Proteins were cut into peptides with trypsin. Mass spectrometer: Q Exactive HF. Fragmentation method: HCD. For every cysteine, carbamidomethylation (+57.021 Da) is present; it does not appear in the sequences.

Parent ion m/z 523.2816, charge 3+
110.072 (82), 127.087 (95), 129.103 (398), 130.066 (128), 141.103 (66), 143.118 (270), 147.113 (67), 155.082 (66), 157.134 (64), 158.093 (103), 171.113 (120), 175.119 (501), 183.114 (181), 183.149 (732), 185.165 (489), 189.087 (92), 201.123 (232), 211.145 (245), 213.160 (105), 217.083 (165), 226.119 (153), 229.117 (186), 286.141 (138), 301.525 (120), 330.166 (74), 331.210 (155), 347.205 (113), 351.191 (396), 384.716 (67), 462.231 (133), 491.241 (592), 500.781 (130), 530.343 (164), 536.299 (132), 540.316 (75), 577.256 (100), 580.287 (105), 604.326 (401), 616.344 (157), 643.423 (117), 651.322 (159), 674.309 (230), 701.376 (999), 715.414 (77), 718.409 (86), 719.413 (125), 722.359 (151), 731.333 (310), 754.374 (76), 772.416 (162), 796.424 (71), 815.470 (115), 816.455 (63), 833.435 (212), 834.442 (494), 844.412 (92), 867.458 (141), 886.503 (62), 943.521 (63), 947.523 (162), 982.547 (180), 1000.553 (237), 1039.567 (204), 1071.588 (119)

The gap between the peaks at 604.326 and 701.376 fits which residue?
The residue mass of proline (P) is 97.053, which matches the gap of 97.050.

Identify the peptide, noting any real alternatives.
* LDGDKGPLAPLCGVR (confidence 99%)

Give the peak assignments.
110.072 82 ?
127.087 95 ?
129.103 398 ?
130.066 128 ?
141.103 66 ?
143.118 270 ?
147.113 67 ?
155.082 66 ?
157.134 64 ?
158.093 103 y1-NH3
171.113 120 ?
175.119 501 y1
183.114 181 ?
183.149 732 ?
185.165 489 ?
189.087 92 ?
201.123 232 a2
211.145 245 ?
213.160 105 ?
217.083 165 ?
226.119 153 ?
229.117 186 b2
286.141 138 b3
301.525 120 ?
330.166 74 ?
331.210 155 y3
347.205 113 ?
351.191 396 y6++
384.716 67 ?
462.231 133 ?
491.241 592 y4
500.781 130 ?
530.343 164 ?
536.299 132 ?
540.316 75 ?
577.256 100 ?
580.287 105 ?
604.326 401 y5
616.344 157 ?
643.423 117 ?
651.322 159 ?
674.309 230 ?
701.376 999 y6
715.414 77 ?
718.409 86 ?
719.413 125 ?
722.359 151 ?
731.333 310 ?
754.374 76 ?
772.416 162 y7
796.424 71 b8
815.470 115 ?
816.455 63 ?
833.435 212 ?
834.442 494 ?
844.412 92 ?
867.458 141 b9
886.503 62 ?
943.521 63 ?
947.523 162 ?
982.547 180 y9
1000.553 237 ?
1039.567 204 y10
1071.588 119 ?
Apparently also in the isolation window: LVGDIAGGAGDLGGKLR, 3+, precursor 523.63. Ions: b2 213.16, y5 530.34, y6 643.42, y8 815.47, y11 1000.55, y12 1071.59